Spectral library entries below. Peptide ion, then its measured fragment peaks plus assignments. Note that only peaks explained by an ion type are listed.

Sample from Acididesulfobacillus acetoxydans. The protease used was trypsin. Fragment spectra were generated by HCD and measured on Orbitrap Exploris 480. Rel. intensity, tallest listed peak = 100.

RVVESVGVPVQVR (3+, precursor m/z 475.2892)
826.486 = 13 [b8+]; 798.486 = 15 [a8+];
754.465 = 12 [y7+]; 727.414 = 74 [b7+];
699.423 = 4 [a7+]; 670.392 = 4 [b6+];
642.399 = 3 [a6+]; 598.371 = 100 [y5+];
581.340 = 3 [y5-NH3+]; 571.324 = 21 [b5+];
553.312 = 12 [b5-H2O+]; 501.313 = 15 [y4+];
467.260 = 5 [b4-NH3+]; 385.226 = 2 [y3-NH3+];
325.189 = 4 [internal-PVQ]; 299.690 = 34 [y5++];
175.120 = 13 [y1+]; 129.115 = 4 [a1+];
120.081 = 24 [b2-NH3++]; 102.056 = 2 [immonium E]
ID confidence: very high

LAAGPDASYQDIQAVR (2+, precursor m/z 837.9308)
1419.698 = 19 [y13+]; 1362.662 = 25 [y12+];
1265.610 = 23 [y11+]; 1150.594 = 33 [y10+];
1079.557 = 100 [y9+]; 992.516 = 65 [y8+];
829.455 = 61 [y7+]; 828.921 = 9 [p-H2O++];
745.869 = 13 [y14++]; 737.359 = 8 [y14-NH3++];
710.852 = 28 [y13++ iso1]; 710.353 = 21 [y13++];
701.394 = 33 [y6+]; 682.339 = 51 [y12++ iso1];
681.838 = 42 [y12++]; 673.339 = 13 [y12-NH3++];
586.373 = 20 [y5+]; 525.268 = 9 [b6+];
507.258 = 11 [b6-H2O+]; 473.288 = 31 [y4+];
345.228 = 19 [y3+]; 341.149 = 21 [internal-AGPD];
284.127 = 12 [internal-PDA]; 274.190 = 11 [y2+];
270.112 = 24 [internal-GPD]; 256.168 = 10 [b3+];
213.089 = 12 [internal-PD]; 185.129 = 38 [b2+];
175.120 = 29 [y1+]; 157.135 = 17 [a2+]
ID confidence: very high

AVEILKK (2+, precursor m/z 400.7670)
630.422 = 24 [y5+]; 612.407 = 3 [y5-H2O+];
501.380 = 4 [y4+]; 388.295 = 4 [y3+];
365.248 = 4 [y6++]; 171.114 = 100 [b2+];
147.114 = 19 [y1+]; 143.119 = 54 [a2+];
130.087 = 8 [y1-NH3+]; 129.103 = 24 [y1-H2O+]
ID confidence: very high